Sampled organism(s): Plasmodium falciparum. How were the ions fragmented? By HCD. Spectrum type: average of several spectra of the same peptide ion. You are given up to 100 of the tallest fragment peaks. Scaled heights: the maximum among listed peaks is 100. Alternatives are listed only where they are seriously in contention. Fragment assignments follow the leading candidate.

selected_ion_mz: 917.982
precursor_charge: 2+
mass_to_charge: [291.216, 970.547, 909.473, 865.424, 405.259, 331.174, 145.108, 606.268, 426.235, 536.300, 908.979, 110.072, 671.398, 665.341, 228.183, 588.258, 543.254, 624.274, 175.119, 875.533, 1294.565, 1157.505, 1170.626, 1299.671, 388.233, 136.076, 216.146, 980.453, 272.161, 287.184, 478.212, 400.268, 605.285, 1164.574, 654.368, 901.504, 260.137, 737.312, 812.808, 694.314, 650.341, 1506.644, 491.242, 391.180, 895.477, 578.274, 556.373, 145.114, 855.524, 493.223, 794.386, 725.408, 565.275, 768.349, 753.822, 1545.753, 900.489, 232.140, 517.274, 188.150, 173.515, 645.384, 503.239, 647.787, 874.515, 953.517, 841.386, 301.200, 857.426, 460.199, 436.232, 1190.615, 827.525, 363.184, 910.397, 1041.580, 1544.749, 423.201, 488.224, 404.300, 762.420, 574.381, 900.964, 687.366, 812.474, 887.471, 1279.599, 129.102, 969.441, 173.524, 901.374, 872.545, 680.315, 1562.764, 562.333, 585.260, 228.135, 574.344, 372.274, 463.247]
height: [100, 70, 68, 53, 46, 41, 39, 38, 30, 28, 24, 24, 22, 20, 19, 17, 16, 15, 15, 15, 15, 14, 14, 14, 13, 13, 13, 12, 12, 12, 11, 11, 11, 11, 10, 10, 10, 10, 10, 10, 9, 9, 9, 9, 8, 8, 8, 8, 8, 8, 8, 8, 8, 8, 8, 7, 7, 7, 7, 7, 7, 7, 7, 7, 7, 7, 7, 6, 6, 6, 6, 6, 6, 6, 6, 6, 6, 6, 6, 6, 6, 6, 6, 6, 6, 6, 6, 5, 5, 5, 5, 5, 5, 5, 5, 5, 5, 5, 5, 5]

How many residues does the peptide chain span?
Peptide length = 14 residues.

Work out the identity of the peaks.
291.216 y1 +K(itraq4)
405.259 y2 +N
536.300 y3 +M
665.341 y4 +E
794.386 y5 +E
865.424 y6 +A
980.453 y7 +D
1164.574 y9 +AI
1279.599 y10 +D
216.146 b1 +(itraq4)-A
287.184 b2 +A
400.268 b3 +I
556.373 b4 +R
671.398 b5 +D
855.524 b7 +AI
970.547 b8 +D
1041.580 b9 +A
1170.626 b10 +E
1299.671 b11 +E
650.341 b11(2+)
1544.749 b13 +MN
388.233 y2-17
654.368 b5-17
725.408 b6-17
953.517 b8-17
188.150 a1
372.274 a3
827.525 a7
908.979 parent-18(2+)
909.473 parent-17(2+)
145.108 cleaved tag
1545.753 b13 13C

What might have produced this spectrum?
(itraq4)-AAIRDAIDAEEMNK(itraq4) [99%]

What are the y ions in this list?
y1, y2, y3, y4, y5, y6, y7, y9 and y10.

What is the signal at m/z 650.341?
m/z 650.341 is b11(2+): the first 11 residues (AAIRDAIDAEE), charge 2+.

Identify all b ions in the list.
b1, b2, b3, b4, b5, b7, b8, b9, b10, b11 and b13.